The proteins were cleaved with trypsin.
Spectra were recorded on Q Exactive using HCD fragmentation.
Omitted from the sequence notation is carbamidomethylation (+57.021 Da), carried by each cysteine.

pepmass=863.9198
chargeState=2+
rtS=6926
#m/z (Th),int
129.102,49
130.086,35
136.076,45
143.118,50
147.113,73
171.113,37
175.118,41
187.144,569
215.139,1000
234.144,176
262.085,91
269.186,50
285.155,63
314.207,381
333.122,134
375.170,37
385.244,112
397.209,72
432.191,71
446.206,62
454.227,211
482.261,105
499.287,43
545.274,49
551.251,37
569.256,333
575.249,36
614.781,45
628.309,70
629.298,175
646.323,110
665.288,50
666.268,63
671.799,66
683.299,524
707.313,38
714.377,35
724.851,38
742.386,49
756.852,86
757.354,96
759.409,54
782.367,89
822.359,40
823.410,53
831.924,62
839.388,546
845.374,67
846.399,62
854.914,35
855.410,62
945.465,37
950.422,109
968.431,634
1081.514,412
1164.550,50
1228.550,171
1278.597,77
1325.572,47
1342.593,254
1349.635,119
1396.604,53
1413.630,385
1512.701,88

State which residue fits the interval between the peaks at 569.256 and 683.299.
Gap: 114.043 | Match: asparagine (N) | Residue mass: 114.043

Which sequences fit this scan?
TLVANM[Oxidation]IEGVNN[Deamidated]GYSK (confidence 99%)

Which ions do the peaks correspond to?
129.102: y1-H2O, 130.086: y1-NH3, 136.076: immonium Y, 143.118: internal VA-CO, 147.113: y1, 171.113: internal VA, 187.144: a2, 215.139: b2, 234.144: y2, 262.085: internal NM[Oxidation], 285.155: internal VAN, 314.207: b3, 333.122: internal ANM[Oxidation], 375.170: internal NM[Oxidation]I, 385.244: b4, 397.209: y3, 432.191: internal VANM[Oxidation], 446.206: internal ANM[Oxidation]I, 454.227: y4, 482.261: b5-NH3, 499.287: b5, 551.251: y5-H2O, 569.256: y5, 614.781: y11^2+, 628.309: b6-H2O, 629.298: b6-NH3, 646.323: b6, 665.288: y6-H2O, 666.268: y6-NH3, 671.799: y12^2+, 683.299: y6, 707.313: y13^2+, 724.851: y14-CH4SO^2+, 742.386: b7-NH3, 756.852: y14^2+, 757.354: y14^2+ isotope, 759.409: b7, 782.367: y7, 822.359: y8-NH3, 831.924: p-CH4SO^2+, 839.388: y8, 854.914: p-H2O^2+, 855.410: p-NH3^2+, 945.465: b9, 950.422: y9-H2O, 968.431: y9, 1081.514: y10, 1164.550: y11-CH4SO, 1228.550: y11, 1278.597: y12-CH4SO, 1325.572: y12-NH3, 1342.593: y12, 1349.635: y13-CH4SO, 1396.604: y13-NH3, 1413.630: y13, 1512.701: y14

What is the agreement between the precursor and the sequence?
The m/z should be 863.9195 in theory, so the error is +0.4 ppm.

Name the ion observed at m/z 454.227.
At m/z 454.227: y4, corresponding to the last 4 residues (GYSK), charge 1+.